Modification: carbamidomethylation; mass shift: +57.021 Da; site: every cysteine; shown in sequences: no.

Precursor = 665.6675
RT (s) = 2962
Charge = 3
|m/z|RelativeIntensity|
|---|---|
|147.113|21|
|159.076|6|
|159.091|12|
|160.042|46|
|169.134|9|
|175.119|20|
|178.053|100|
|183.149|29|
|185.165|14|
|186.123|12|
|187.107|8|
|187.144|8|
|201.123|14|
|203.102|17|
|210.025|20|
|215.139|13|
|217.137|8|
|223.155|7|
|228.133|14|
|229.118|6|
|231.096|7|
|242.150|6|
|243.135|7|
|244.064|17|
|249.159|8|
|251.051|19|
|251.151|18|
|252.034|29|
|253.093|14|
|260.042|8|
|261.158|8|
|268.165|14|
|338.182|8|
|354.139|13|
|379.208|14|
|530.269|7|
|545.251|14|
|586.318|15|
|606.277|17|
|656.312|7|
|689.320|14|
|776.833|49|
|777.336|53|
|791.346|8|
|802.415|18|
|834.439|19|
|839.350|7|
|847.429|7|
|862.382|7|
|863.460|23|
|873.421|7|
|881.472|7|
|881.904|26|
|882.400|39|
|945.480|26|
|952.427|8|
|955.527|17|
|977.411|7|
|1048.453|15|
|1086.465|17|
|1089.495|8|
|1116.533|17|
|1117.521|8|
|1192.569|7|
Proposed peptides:
1) LHDIAVNAIADACTGSNPR [0.90]
Modified residues: only the fixed ones | Elemental formula: C82H135N27O29S | Precursor mass error: +8.4 ppm | Share of listed intensity explained: 11% | Cleavages seen: 8 of 18 | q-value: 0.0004 | Precursor neutral mass: 1993.981 Da | Order not fixed by the main ion series: L1-H2, D3-A8, C13-T14, G15-P18
Assignments:
- 175.119: y1
- 834.439: b8
- 251.151: b2
- 1048.453: y10
- 338.182: a3
- 791.346: y7
- 862.382: y8
- 977.411: y9
- 223.155: a2
- 530.269: y5

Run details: Protein cleavage by trypsin. Acquired on Q Exactive HF.